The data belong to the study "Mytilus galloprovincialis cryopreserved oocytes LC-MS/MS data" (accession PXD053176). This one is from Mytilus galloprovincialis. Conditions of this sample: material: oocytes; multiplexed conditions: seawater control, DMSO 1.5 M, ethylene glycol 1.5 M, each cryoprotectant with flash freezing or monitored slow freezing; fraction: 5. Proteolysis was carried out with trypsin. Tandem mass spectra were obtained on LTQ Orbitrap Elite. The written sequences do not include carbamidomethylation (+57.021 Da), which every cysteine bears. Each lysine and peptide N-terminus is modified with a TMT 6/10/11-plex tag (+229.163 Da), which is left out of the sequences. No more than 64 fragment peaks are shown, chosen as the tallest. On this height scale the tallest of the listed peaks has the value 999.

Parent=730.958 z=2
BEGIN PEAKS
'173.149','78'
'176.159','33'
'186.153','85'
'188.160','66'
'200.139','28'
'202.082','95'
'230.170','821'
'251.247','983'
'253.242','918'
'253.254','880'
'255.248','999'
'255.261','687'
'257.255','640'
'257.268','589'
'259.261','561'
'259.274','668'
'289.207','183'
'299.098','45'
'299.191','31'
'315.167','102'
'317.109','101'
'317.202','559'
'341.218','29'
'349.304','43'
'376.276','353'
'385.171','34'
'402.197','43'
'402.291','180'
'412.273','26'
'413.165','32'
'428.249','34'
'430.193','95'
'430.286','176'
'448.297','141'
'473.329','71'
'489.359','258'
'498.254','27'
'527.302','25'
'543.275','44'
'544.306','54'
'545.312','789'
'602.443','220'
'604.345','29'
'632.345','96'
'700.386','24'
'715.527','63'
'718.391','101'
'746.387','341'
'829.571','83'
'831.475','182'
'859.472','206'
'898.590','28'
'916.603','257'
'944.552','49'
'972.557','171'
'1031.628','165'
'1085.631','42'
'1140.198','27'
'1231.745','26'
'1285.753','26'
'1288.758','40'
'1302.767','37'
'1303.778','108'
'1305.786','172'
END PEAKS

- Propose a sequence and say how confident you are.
  SIN(+0.98)SNILLK, 99%

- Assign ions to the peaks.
  230.170: whole tag
289.207: a1
299.098: int N(+0.98)SN-H2O
315.167: int SNI
317.109: int N(+0.98)SN
317.202: b1
341.218: int NIL
376.276: y1
402.291: a2
412.273: b2-H2O
428.249: int SNIL
430.193: int IN(+0.98)SN
430.286: b2
489.359: y2
527.302: b3-H2O
545.312: b3
602.443: y3
632.345: b4
715.527: y4
718.391: a5
746.387: b5
829.571: y5
831.475: a6
859.472: b6
898.590: y6-H2O
916.603: y6
972.557: b7
1031.628: y7
1085.631: b8

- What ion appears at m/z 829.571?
  At m/z 829.571 the ion is y5, which denotes the last 5 residues (NILLK), charge 1+.